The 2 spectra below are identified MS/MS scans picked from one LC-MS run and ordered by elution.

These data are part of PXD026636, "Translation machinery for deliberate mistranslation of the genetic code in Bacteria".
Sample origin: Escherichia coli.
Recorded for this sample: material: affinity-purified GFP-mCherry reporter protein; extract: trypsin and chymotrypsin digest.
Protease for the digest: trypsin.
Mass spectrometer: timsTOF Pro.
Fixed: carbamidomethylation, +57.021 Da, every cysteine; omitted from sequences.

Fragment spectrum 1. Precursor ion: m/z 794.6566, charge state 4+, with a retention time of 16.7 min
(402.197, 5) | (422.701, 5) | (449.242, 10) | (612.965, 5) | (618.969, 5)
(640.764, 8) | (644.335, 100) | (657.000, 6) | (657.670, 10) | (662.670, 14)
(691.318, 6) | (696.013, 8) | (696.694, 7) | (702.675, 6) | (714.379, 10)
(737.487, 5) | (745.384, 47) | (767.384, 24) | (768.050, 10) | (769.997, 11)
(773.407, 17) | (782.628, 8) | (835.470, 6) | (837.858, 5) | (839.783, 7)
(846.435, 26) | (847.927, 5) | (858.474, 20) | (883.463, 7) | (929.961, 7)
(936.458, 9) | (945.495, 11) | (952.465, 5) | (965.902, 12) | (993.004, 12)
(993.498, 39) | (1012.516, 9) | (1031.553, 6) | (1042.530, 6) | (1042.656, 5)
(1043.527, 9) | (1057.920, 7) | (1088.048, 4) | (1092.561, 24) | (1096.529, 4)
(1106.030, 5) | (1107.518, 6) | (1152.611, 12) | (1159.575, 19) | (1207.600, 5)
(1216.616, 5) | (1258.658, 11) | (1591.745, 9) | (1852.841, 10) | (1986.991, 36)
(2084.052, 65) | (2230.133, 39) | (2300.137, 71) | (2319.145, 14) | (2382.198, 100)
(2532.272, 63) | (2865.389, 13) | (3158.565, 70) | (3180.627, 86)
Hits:
- YKAFDGYWGTKPQIDTLVFSITPDASVR, fairly high
Elemental formula: C148H219N35O43 | Matched intensity: 38% | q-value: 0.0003
Peak identities: 449.242 = int. FSIT | 644.335 = y6 | 745.384 = y7 | 858.474 = y8 | 936.458 = b16++ | 945.495 = y9 | 993.004 = b17++ | 1042.530 = b18++ | 1092.561 = y10 | 1159.575 = b20++ | 1207.600 = b21-NH3++ | 2084.052 = b18 | 2300.137 = b20-H2O | 2532.272 = b22

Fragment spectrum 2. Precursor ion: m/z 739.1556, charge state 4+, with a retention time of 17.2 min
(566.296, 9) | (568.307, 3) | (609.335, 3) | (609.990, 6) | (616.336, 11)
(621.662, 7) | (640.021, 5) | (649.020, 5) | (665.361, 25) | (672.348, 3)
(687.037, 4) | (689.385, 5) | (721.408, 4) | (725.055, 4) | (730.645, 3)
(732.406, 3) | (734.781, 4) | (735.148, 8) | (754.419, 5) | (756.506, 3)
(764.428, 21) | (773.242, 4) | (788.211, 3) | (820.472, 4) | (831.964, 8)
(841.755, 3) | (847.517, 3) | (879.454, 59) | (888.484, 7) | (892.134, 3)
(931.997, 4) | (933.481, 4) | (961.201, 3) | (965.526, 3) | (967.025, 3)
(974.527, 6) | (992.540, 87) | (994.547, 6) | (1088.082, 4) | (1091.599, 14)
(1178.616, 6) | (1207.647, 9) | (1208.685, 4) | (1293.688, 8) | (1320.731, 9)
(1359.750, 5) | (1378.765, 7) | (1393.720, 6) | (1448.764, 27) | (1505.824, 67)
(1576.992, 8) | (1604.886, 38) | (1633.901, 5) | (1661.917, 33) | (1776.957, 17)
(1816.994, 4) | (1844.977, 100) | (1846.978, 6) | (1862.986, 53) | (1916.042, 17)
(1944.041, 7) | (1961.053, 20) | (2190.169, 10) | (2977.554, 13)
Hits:
- LANKPGVHIYNLGAGVGNSVLDVVNAFSK, fairly high
Elemental formula: C133H213N37O39 | Matched intensity: 72% | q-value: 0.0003
Peak identities: 566.296 = y5 | 621.662 = b19+++ | 665.361 = y6 | 689.385 = b13++ | 764.428 = y7 | 879.454 = y8 | 888.484 = b18++ | 931.997 = b19++ | 974.527 = y9-H2O | 992.540 = y9 | 1091.599 = y10 | 1178.616 = y23-NH3++ | 1207.647 = b11 | 1320.731 = b12 | 1359.750 = b13-H2O | 1448.764 = y14 | 1505.824 = b15 | 1604.886 = b16 | 1661.917 = b17 | 1844.977 = b19-H2O | 1862.986 = b19 | 1944.041 = b20-H2O | 2190.169 = b22